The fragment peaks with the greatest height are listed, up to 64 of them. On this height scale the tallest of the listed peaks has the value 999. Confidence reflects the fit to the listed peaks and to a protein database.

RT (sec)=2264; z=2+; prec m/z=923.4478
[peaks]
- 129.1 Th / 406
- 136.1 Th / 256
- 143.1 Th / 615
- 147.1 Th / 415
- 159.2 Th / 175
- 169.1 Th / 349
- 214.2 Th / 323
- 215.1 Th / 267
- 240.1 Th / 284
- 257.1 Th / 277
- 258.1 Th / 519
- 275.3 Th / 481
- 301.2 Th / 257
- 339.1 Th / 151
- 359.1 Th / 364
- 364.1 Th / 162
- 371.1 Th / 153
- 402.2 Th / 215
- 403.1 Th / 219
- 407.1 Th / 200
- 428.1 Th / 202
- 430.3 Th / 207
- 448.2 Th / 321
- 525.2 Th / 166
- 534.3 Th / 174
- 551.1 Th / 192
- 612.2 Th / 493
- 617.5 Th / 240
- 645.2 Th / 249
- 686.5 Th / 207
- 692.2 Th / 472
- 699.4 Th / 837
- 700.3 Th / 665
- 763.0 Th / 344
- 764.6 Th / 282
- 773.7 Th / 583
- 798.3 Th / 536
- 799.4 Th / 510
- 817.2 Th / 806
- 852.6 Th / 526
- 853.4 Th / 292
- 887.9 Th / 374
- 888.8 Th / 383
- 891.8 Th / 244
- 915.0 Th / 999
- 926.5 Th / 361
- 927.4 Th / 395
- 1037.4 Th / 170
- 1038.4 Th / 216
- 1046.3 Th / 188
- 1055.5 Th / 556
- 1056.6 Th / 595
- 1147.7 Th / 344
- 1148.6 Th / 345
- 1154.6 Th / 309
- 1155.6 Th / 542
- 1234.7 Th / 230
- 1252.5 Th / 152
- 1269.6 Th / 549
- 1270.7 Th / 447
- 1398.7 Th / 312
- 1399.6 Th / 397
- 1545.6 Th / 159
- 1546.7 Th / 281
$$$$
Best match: AAASFEDVEKVSSSYQK
ID confidence: almost certain, 99%
Formula: C80H124N20O30; Calculated monoisotopic mass: 1844.8792 Da; Matched intensity: 53%; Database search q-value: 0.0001; Order not shown by the fragments: S14-Y15
Fragment assignments:
mz,ion
699.4,y6
817.2,y14(2+)
143.1,b2
773.7,y13(2+)
1055.5,y9
1269.6,y11
798.3,y7
852.6,y15(2+)
612.2,y5
275.3,y2
692.2,b7
1270.7,y11 M+1
147.1,y1
129.1,y1-H2O
887.9,y16(2+)
926.5,y8
1147.7,b11
214.2,b3
448.2,b5
1398.7,y12
1154.6,y10
257.1,y2-H2O
301.2,b4
136.1,imm Y
1234.7,b12
1038.4,y9-NH3
430.3,b5-H2O
1037.4,y9-H2O
525.2,y4
1545.6,y13
1252.5,y11-NH3

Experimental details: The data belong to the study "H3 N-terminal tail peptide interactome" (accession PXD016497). The sample was taken from Xenopus laevis. Experimental condition: material: egg extract; extract: biotinylated H3.3 N-terminal tail peptide pull-down, streptavidin beads. The digest was prepared with trypsin. Fragment spectra were generated by HCD and measured on Orbitrap Fusion. Fragment masses are of low resolution, good to about 0.5 m/z.